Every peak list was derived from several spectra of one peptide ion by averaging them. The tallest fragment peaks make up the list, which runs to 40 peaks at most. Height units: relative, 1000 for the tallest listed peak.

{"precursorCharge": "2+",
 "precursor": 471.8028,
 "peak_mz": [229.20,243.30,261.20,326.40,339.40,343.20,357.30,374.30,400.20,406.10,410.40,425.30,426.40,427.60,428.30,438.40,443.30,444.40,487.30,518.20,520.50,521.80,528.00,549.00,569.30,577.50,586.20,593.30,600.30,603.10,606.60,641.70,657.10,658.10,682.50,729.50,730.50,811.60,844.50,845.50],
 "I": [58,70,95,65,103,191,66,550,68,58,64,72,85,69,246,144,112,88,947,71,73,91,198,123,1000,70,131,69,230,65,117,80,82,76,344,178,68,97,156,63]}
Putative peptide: TLQLLLNK
Reliability: good
PTMs: none
Formula: C43H79N11O12
Explained intensity: 56%
Bonds covered: 4 of 7
Organism: Schizosaccharomyces pombe
Order taken from the database: T1-Q3, N7-K8
Peak identities:
  261.20 y2
  343.20 b3
  357.30 y3-NH3
  374.30 y3
  428.30 a4
  487.30 y4
  569.30 b5
  600.30 y5
  682.50 b6

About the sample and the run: Biological source: Schizosaccharomyces pombe. Peptide fragmentation: CID. MS2 resolution: low (0.5 m/z tolerance).